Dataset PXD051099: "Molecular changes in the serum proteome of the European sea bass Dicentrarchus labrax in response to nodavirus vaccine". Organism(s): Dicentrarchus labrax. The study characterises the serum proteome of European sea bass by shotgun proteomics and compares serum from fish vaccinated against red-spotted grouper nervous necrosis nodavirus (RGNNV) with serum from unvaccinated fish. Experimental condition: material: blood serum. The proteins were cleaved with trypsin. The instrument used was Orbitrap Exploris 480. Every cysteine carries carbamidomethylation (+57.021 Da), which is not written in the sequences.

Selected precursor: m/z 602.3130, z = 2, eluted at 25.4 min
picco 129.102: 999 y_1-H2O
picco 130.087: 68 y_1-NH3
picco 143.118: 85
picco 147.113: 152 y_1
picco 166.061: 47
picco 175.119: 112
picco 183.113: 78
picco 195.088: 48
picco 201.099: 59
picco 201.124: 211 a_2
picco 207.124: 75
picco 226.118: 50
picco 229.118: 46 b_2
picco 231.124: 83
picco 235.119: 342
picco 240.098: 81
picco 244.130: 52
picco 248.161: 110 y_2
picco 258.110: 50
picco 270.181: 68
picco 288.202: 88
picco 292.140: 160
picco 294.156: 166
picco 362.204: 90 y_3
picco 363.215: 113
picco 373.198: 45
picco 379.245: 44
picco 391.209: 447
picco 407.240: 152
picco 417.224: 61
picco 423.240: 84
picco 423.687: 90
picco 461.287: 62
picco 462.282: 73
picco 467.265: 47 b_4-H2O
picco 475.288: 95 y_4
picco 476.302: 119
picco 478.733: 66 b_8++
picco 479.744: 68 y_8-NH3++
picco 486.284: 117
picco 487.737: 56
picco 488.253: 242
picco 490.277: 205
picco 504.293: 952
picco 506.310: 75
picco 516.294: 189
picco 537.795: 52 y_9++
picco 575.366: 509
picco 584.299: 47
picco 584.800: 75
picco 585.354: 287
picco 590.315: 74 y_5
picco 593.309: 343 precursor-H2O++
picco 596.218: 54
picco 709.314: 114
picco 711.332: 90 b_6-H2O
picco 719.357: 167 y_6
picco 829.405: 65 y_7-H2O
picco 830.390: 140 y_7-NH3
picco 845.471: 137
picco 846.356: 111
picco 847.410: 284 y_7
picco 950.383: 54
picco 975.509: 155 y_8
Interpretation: EVKQEDLNTK [0.99]
Modifications: none; Molecular formula: C50H86N14O20; Monoisotopic mass: 1202.6143 Da; Precursor mass error: -2.4 ppm; Intensity explained: 35%; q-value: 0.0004; Specificity: one end was not made by the enzyme; Order taken from the database: none